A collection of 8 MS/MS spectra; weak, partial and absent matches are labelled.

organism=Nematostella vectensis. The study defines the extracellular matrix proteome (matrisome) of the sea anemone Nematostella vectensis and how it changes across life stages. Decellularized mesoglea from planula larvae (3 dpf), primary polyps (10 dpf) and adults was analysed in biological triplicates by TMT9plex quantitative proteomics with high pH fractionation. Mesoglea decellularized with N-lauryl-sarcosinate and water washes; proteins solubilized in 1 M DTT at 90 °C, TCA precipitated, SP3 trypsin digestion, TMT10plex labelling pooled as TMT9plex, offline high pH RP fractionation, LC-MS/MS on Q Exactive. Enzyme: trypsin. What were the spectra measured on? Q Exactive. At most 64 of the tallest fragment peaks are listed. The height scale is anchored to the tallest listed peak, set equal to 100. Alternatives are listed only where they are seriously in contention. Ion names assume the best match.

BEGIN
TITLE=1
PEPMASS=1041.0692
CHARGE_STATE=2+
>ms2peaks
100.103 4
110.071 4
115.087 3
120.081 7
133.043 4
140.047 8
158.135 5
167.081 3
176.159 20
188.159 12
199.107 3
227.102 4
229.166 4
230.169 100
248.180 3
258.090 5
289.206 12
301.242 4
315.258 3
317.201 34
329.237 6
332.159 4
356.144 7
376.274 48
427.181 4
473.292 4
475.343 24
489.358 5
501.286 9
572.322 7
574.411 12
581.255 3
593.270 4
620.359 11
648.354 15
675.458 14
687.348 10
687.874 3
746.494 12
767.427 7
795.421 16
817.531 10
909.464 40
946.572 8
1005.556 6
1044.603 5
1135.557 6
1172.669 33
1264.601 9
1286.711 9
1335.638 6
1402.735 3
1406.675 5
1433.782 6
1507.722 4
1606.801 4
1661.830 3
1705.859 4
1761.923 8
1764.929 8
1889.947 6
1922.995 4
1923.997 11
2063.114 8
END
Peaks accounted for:
* 376.274 = y1
* 475.343 = y2
* 574.411 = y3
* 675.458 = y4
* 746.494 = y5
* 817.531 = y6
* 946.572 = y7
* 1172.669 = y9
* 1286.711 = y10
* 1433.782 = y11
* 1764.929 = y14
* 317.201 = b1
* 501.286 = b3
* 648.354 = b4
* 795.421 = b5
* 909.464 = b6
* 1135.557 = b8
* 1264.601 = b9
* 1335.638 = b10
* 1406.675 = b11
* 1507.722 = b12
* 1606.801 = b13
* 1705.859 = b14
* 289.206 = a1
* 473.292 = a3
* 620.359 = a4
* 767.427 = a5
* 199.107 = int. PE-CO
* 227.102 = int. PE
* 332.159 = int. PSF
* 356.144 = int. PEE
* 427.181 = int. PEEA
* 593.270 = int. PSFFN
* 120.081 = imm. F
* 230.169 = cleaved tag
Suggested sequence: (+229.16)-SPSFFNPEEAATVVK(+229.16)
Conf.: 0.99

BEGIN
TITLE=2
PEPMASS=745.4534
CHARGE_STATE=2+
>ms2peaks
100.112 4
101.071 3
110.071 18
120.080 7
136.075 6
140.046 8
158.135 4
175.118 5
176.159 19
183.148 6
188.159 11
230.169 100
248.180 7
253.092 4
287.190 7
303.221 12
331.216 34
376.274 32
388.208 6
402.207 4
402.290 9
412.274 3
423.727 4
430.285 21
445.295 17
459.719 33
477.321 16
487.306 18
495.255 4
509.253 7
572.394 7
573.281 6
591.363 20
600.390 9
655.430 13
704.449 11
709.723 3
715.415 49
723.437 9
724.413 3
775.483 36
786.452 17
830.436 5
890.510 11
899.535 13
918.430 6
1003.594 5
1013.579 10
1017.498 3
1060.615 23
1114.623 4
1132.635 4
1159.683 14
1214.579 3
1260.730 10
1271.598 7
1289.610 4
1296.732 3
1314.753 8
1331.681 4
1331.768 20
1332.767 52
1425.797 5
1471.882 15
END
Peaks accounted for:
* 376.274 = y1
* 477.321 = y2
* 591.363 = y3
* 704.449 = y4
* 775.483 = y5
* 890.510 = y6
* 1003.594 = y7
* 1060.615 = y8
* 1159.683 = y9
* 331.216 = b1
* 430.285 = b2
* 487.306 = b3
* 600.390 = b4
* 715.415 = b5
* 786.452 = b6
* 899.535 = b7
* 1013.579 = b8
* 1114.623 = b9
* 412.274 = b2-H2O
* 303.221 = a1
* 402.290 = a2
* 572.394 = a4
* 230.169 = cleaved tag
Suggested sequence: (+229.16)-TVGLDALNTK(+229.16)
Conf.: 0.99

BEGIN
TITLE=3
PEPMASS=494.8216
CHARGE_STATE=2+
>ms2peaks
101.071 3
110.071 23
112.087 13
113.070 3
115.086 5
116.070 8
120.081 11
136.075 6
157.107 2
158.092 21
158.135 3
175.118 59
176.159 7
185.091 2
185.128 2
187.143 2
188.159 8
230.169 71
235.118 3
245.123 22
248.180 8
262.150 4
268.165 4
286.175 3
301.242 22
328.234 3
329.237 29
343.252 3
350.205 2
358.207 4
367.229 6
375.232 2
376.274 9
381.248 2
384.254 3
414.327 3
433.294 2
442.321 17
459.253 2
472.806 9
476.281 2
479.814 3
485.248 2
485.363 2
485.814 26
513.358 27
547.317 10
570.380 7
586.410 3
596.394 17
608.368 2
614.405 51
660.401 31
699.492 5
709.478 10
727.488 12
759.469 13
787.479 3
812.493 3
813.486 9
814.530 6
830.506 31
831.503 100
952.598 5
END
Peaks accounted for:
* 175.118 = y1
* 262.150 = y2
* 375.232 = y3
* 476.281 = y4
* 547.317 = y5
* 660.401 = y6
* 329.237 = b1
* 442.321 = b2
* 513.358 = b3
* 614.405 = b4
* 727.488 = b5
* 157.107 = y1-H2O
* 158.092 = y1-NH3
* 245.123 = y2-NH3
* 358.207 = y3-NH3
* 459.253 = y4-NH3
* 596.394 = b4-H2O
* 709.478 = b5-H2O
* 301.242 = a1
* 414.327 = a2
* 485.363 = a3
* 586.410 = a4
* 699.492 = a5
* 485.814 = prec-H2O 2+
* 185.128 = int. LA
* 268.165 = int. LAT-H2O
* 286.175 = int. LAT
* 112.087 = imm. R-NH3
* 230.169 = cleaved tag
Suggested sequence: (+229.16)-VLATISR
Conf.: 0.50
Alternative assignments: (+229.16)-VIATLSR (prob. 0.50)
Leucine and isoleucine cannot be told apart here.

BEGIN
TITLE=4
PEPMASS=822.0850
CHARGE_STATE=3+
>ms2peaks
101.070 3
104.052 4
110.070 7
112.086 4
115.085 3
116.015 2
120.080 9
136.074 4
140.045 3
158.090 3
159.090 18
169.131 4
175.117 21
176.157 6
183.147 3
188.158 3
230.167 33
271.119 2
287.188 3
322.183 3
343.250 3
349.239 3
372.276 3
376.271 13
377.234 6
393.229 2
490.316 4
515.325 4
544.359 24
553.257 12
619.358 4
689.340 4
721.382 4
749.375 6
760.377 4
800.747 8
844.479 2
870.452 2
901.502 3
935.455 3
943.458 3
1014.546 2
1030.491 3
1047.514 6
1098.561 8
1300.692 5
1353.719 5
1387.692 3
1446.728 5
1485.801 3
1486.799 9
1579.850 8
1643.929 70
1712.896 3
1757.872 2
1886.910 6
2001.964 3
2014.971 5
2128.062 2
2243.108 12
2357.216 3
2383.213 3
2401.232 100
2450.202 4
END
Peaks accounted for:
* 175.117 = y1
* 515.325 = y4
* 844.479 = y7
* 287.188 = b1
* 689.340 = b4
* 760.377 = b5
* 1047.514 = b7
* 158.090 = y1-NH3
* 1014.546 = y9-CH4SO
* 1353.719 = y12-CH4SO
* 1757.872 = y15-H2O
* 1886.910 = y16-H2O
* 1030.491 = b7-NH3
* 372.276 = a2
* 800.747 = prec-CH4SO 3+
* 101.070 = imm. Q
* 104.052 = imm. M
* 112.086 = imm. R-NH3
* 230.167 = cleaved tag
Suggested sequence: (+229.16)-GIC(+57.02)EAMRPLESM(+15.99)SIEQLVR
Conf.: 0.90

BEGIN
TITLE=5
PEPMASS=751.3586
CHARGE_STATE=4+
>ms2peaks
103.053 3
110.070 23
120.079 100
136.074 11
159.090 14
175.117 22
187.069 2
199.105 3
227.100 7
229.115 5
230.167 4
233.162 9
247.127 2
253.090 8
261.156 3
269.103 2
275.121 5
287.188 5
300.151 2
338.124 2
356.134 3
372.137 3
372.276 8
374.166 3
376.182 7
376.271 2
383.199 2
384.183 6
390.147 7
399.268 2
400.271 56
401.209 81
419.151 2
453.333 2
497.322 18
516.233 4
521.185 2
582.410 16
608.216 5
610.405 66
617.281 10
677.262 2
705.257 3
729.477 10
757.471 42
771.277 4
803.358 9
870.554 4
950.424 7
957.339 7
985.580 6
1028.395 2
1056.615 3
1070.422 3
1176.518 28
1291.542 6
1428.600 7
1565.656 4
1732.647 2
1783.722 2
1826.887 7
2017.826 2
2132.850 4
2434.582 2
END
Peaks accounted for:
* 175.117 = y1
* 401.209 = y3
* 516.233 = y4
* 617.281 = y5
* 803.358 = y6
* 950.424 = y7
* 1176.518 = y9
* 1291.542 = y10
* 1428.600 = y11
* 1565.656 = y12
* 1783.722 = y14
* 2017.826 = y16
* 2132.850 = y17
* 287.188 = b1
* 400.271 = b2
* 497.322 = b3
* 610.405 = b4
* 757.471 = b5
* 870.554 = b6
* 985.580 = b7
* 1056.615 = b8
* 1826.887 = b14
* 383.199 = y3-H2O
* 384.183 = y3-NH3
* 372.276 = a2
* 582.410 = a4
* 729.477 = a5
* 187.069 = int. DA
* 199.105 = int. PE-CO
* 227.100 = int. PE
* 229.115 = int. ID
* 233.162 = int. IF-CO
* 247.127 = int. HH-CO
* 253.090 = int. HD
* 261.156 = int. IF
* 269.103 = int. MH
* 275.121 = int. HH
* 300.151 = int. IDA
* 338.124 = int. SMH-H2O
* 356.134 = int. SMH
* 374.166 = int. PEF
* 376.182 = int. FID
* 390.147 = int. HHD
* 521.185 = int. MHHD
* 110.070 = imm. H
* 120.079 = imm. F
* 136.074 = imm. Y
* 159.090 = imm. W
* 230.167 = cleaved tag
Suggested sequence: (+229.16)-GLPIFIDAYSMHHDPEFWTDPER
Conf.: 0.99

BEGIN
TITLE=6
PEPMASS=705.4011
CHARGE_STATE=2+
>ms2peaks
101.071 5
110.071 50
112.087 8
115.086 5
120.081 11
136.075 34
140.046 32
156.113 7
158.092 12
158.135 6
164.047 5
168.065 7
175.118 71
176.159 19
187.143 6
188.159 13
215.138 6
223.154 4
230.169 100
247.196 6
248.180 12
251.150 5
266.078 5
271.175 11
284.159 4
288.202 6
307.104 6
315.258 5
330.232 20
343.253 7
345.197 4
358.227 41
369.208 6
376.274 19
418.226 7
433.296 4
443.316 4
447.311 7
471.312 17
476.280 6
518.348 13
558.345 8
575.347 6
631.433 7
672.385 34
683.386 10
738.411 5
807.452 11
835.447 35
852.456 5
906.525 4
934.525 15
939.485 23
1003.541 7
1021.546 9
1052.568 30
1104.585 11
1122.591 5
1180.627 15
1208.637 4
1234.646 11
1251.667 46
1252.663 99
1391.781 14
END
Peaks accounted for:
* 175.118 = y1
* 288.202 = y2
* 476.280 = y4
* 575.347 = y5
* 738.411 = y6
* 852.456 = y7
* 939.485 = y8
* 1052.568 = y9
* 358.227 = b1
* 471.312 = b2
* 558.345 = b3
* 672.385 = b4
* 835.447 = b5
* 1021.546 = b7
* 1122.591 = b8
* 158.092 = y1-NH3
* 271.175 = y2-NH3
* 1003.541 = b7-H2O
* 1104.585 = b8-H2O
* 330.232 = a1
* 443.316 = a2
* 807.452 = a5
* 187.143 = int. TL-CO
* 215.138 = int. TL
* 101.071 = imm. Q
* 112.087 = imm. R-NH3
* 136.075 = imm. Y
* 230.169 = cleaved tag
Suggested sequence: (+229.16)-QLSNYVSTLR
Conf.: 0.99

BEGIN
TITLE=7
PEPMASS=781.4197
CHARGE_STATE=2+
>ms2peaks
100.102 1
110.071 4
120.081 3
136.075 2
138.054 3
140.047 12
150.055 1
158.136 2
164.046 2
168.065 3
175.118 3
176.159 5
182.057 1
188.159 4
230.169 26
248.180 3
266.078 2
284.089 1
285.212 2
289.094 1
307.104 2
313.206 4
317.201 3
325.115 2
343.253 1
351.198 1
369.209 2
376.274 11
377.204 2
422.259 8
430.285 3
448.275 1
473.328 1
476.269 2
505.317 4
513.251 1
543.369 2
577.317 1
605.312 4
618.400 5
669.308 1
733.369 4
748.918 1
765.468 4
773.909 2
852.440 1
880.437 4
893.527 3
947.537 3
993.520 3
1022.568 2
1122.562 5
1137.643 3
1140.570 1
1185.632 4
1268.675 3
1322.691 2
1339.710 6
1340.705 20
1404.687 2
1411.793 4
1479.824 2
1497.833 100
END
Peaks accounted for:
* 376.274 = y1
* 505.317 = y2
* 618.400 = y3
* 765.468 = y4
* 893.527 = y5
* 1022.568 = y6
* 1185.632 = y7
* 377.204 = b1
* 669.308 = b3
* 476.269 = b2-CH4SO
* 605.312 = b3-CH4SO
* 733.369 = b4-CH4SO
* 880.437 = b5-CH4SO
* 993.520 = b6-CH4SO
* 1122.562 = b7-CH4SO
* 120.081 = imm. F
* 136.075 = imm. Y
* 230.169 = cleaved tag
Suggested sequence: (+229.16)-M(+15.99)YEQFLEK(+229.16)
Conf.: 0.90

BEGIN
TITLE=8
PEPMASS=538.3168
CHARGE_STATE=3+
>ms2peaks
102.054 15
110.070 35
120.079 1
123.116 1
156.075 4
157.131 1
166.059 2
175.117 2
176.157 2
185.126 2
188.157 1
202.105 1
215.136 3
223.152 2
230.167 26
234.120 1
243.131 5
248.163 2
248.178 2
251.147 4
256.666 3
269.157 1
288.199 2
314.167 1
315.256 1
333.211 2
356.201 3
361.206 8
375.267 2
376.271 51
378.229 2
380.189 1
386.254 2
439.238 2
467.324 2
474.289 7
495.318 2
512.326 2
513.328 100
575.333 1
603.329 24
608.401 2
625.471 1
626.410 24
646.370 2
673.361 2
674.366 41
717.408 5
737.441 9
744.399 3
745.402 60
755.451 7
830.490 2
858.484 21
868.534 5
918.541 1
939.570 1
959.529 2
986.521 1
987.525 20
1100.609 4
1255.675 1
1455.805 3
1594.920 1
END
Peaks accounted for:
* 376.271 = y1
* 513.328 = y2
* 626.410 = y3
* 755.451 = y4
* 378.229 = y4 2+
* 868.534 = y5
* 939.570 = y6
* 361.206 = b1
* 474.289 = b2
* 603.329 = b3
* 674.366 = b4
* 745.402 = b5
* 858.484 = b6
* 987.525 = b7
* 1100.609 = b8
* 495.318 = y2-H2O
* 608.401 = y3-H2O
* 737.441 = y4-H2O
* 333.211 = a1
* 575.333 = a3
* 646.370 = a4
* 717.408 = a5
* 830.490 = a6
* 959.529 = a7
* 157.131 = int. AL-CO
* 185.126 = int. AL
* 215.136 = int. LE-CO
* 223.152 = int. LH-CO
* 243.131 = int. LE
* 251.147 = int. LH
* 314.167 = int. LEA
* 380.189 = int. ELH
* 102.054 = imm. E
* 110.070 = imm. H
* 230.167 = cleaved tag
Suggested sequence: (+229.16)-MLEAALELHK(+229.16)
Conf.: 0.99